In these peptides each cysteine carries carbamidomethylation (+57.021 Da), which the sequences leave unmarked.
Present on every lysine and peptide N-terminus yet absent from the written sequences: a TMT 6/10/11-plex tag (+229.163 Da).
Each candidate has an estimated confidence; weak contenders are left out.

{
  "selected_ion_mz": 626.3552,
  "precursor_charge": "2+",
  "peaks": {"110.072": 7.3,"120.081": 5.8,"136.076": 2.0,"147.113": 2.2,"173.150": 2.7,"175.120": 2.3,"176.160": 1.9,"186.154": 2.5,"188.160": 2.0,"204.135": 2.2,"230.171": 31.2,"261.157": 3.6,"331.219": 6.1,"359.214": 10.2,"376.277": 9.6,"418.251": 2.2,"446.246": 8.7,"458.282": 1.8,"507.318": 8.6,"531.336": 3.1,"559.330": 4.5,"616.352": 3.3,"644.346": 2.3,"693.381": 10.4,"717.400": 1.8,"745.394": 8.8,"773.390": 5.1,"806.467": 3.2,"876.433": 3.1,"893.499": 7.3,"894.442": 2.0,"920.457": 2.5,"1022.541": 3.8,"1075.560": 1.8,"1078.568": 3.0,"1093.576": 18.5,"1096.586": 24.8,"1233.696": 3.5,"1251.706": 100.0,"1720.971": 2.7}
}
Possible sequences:
1. ESIGEMK | high
Formula: C48[13C]8H96N10[15N]2O17S
Share of listed intensity explained: 68%
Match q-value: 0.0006
Protein: Bacterioferritin (bfr2, Q0KEU2)
Location: 47-53
Fragment assignments: parent at 1251.71, intact tag at 230.17, y4 at 693.38, b1 at 359.21, y1 at 376.28, b5 at 745.39, b2 at 446.25, y2 at 507.32, y6 at 893.50, a1 at 331.22, b3 at 559.33, b4 at 616.35, y5 at 806.47, b6 at 876.43, a3 at 531.34, a2 at 418.25, a5 at 717.40

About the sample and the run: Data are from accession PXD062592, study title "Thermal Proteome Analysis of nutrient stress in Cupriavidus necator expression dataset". The material is from Cupriavidus necator H16. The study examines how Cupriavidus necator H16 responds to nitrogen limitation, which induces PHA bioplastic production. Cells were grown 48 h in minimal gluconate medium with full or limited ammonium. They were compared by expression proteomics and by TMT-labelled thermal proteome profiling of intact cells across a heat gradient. Sample conditions: strain: H16; material: cells. Protease for the digest: trypsin. Note that the instrument was Q Exactive. Fragments with a clear isotope pattern were recalculated as singly charged ions.